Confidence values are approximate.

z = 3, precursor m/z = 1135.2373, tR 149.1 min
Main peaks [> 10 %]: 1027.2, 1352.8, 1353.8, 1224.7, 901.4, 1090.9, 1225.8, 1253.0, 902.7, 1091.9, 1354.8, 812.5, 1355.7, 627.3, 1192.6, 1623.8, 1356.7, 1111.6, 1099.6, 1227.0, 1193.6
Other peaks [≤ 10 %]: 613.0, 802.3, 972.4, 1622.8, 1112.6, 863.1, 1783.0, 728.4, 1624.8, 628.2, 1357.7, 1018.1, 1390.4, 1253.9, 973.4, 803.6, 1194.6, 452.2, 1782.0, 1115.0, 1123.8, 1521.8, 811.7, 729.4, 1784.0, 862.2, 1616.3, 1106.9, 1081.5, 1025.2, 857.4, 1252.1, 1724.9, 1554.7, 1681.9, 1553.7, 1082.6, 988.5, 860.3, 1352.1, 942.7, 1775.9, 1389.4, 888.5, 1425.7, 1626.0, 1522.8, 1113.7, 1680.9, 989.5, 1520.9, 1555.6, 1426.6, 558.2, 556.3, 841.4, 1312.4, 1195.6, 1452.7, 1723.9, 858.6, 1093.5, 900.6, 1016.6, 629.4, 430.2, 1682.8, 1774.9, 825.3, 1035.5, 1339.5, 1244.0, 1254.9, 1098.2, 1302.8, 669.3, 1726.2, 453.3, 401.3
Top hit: (tmt)-DGVGEDVPLIQPAC(cam)TPGLYGYDETPEIIR
Estimated confidence: near certain
Calculated monoisotopic mass: 3402.6856 Da
Share of listed intensity explained: 46%
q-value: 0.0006
Protein match: Adiponectin receptor 1b (PAPYR_325, A0ABQ8UX79)
Protein positions: 29-57
Species: Paratrimastix pyriformis
Stretches of unproven order: D1-G4, E5-D6, P8-L9, P12-A13, P16-L18, G20-Y21, P25-E26, I27-R29
Marked peaks: y3 401.3 | y5 627.3 | y6 728.4 | y7 857.4 | y8 972.4 | y10 1192.6 | y14 1622.8 | y15 1723.9 | y19²⁺ 1090.9 | y22²⁺ 1252.1 | b4 558.2 | b6 802.3 | b7 901.4 | b9 1111.6 | b10 1224.7 | b10²⁺ 613.0 | b11 1352.8 | b13 1520.9 | b14 1680.9 | b15 1782.0 | b18²⁺ 1025.2 | b24²⁺ 1389.4 | y5 M+1 628.2 | y6 M+1 729.4 | y8 M+1 973.4 | b9 M+1 1112.6 | y10 M+1 1193.6 | b10 M+1 1225.8 | b11 M+1 1353.8 | b14 M+1 1681.9

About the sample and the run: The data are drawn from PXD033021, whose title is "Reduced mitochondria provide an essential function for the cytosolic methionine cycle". organism=Paratrimastix pyriformis. Digestion enzyme: trypsin. The instrument in this experiment was Orbitrap Fusion; ions were fragmented by CID. Low-resolution MS/MS; allow 0.5 m/z on fragment masses.